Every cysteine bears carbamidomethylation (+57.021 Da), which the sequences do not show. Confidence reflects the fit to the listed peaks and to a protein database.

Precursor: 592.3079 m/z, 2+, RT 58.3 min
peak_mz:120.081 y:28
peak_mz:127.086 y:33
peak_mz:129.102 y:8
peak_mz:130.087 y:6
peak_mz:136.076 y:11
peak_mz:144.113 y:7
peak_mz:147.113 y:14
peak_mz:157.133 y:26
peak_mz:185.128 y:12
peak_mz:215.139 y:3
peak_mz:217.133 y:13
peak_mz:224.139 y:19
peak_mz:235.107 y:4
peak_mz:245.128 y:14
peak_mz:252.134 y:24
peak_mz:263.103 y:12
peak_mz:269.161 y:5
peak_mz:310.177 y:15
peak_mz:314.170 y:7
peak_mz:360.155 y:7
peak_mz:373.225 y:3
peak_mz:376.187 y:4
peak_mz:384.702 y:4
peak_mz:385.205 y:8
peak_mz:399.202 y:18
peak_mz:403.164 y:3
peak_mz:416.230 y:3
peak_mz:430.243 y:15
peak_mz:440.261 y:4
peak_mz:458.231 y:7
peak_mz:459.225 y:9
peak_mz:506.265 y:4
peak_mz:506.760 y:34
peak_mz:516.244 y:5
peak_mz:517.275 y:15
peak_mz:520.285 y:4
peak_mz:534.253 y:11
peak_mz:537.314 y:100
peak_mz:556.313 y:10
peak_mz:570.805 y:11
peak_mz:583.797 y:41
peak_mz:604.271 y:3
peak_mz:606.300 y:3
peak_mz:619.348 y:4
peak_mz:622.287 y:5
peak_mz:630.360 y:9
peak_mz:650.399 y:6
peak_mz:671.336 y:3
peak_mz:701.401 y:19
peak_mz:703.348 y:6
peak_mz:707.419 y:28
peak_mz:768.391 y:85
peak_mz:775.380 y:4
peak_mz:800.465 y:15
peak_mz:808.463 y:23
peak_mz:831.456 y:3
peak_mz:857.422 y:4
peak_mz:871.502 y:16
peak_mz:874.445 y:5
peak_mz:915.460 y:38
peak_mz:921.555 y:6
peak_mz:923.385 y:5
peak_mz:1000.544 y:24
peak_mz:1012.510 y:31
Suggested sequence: K[+43.0058]PFPDFVYK (prob. 85%)
Elemental formula: C59H82N12O14
Calculated monoisotopic mass: 1182.6073 Da
Explained intensity: 52%
Backbone bonds with an ion: 8 of 8
From protein: Dihydropyrimidinase-related protein 2 (DPYSL2, Q16555)
Location: 472-480
Precursor neutral mass: 1182.601 Da
Order not fixed by the main ion series: none
Assigned peaks:
peak_mz:120.081 y:28 ann:immonium F
peak_mz:127.086 y:33 ann:?
peak_mz:129.102 y:8 ann:y_1-18
peak_mz:130.087 y:6 ann:y_1-17
peak_mz:136.076 y:11 ann:immonium Y
peak_mz:144.113 y:7 ann:a_1
peak_mz:147.113 y:14 ann:y_1
peak_mz:157.133 y:26 ann:?
peak_mz:185.128 y:12 ann:?
peak_mz:215.139 y:3 ann:?
peak_mz:217.133 y:13 ann:internal PF-28
peak_mz:224.139 y:19 ann:?
peak_mz:235.107 y:4 ann:internal DF-28
peak_mz:245.128 y:14 ann:internal PF
peak_mz:252.134 y:24 ann:b_2-17
peak_mz:263.103 y:12 ann:internal DF
peak_mz:269.161 y:5 ann:b_2
peak_mz:310.177 y:15 ann:y_2
peak_mz:314.170 y:7 ann:?
peak_mz:360.155 y:7 ann:internal FPD
peak_mz:373.225 y:3 ann:?
peak_mz:376.187 y:4 ann:y_6-17^2+
peak_mz:384.702 y:4 ann:y_6^2+
peak_mz:385.205 y:8 ann:?
peak_mz:399.202 y:18 ann:b_3-17
peak_mz:403.164 y:3 ann:?
peak_mz:416.230 y:3 ann:b_3
peak_mz:430.243 y:15 ann:?
peak_mz:440.261 y:4 ann:?
peak_mz:458.231 y:7 ann:y_7^2+
peak_mz:459.225 y:9 ann:internal PDFV
peak_mz:506.265 y:4 ann:?
peak_mz:506.760 y:34 ann:y_8^2+
peak_mz:516.244 y:5 ann:?
peak_mz:517.275 y:15 ann:?
peak_mz:520.285 y:4 ann:?
peak_mz:534.253 y:11 ann:?
peak_mz:537.314 y:100 ann:?
peak_mz:556.313 y:10 ann:y_4
peak_mz:570.805 y:11 ann:?
peak_mz:583.797 y:41 ann:prec-17^2+
peak_mz:604.271 y:3 ann:?
peak_mz:606.300 y:3 ann:?
peak_mz:619.348 y:4 ann:?
peak_mz:622.287 y:5 ann:internal PDFVY
peak_mz:630.360 y:9 ann:?
peak_mz:650.399 y:6 ann:?
peak_mz:671.336 y:3 ann:y_5
peak_mz:701.401 y:19 ann:?
peak_mz:703.348 y:6 ann:internal PFPDFV
peak_mz:707.419 y:28 ann:?
peak_mz:768.391 y:85 ann:y_6
peak_mz:775.380 y:4 ann:b_6
peak_mz:800.465 y:15 ann:?
peak_mz:808.463 y:23 ann:?
peak_mz:831.456 y:3 ann:?
peak_mz:857.422 y:4 ann:b_7-17
peak_mz:871.502 y:16 ann:?
peak_mz:874.445 y:5 ann:b_7
peak_mz:915.460 y:38 ann:y_7
peak_mz:921.555 y:6 ann:?
peak_mz:923.385 y:5 ann:?
peak_mz:1000.544 y:24 ann:?
peak_mz:1012.510 y:31 ann:y_8

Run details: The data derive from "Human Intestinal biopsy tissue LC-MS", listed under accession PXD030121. Species of origin: Homo sapiens. Sample conditions: material: colon biopsy tissue; clinical group: severe ulcerative colitis; treatment: none (no infliximab history). Proteins were cut into peptides with trypsin. The spectra come from Orbitrap Exploris 480, and fragmentation was by HCD.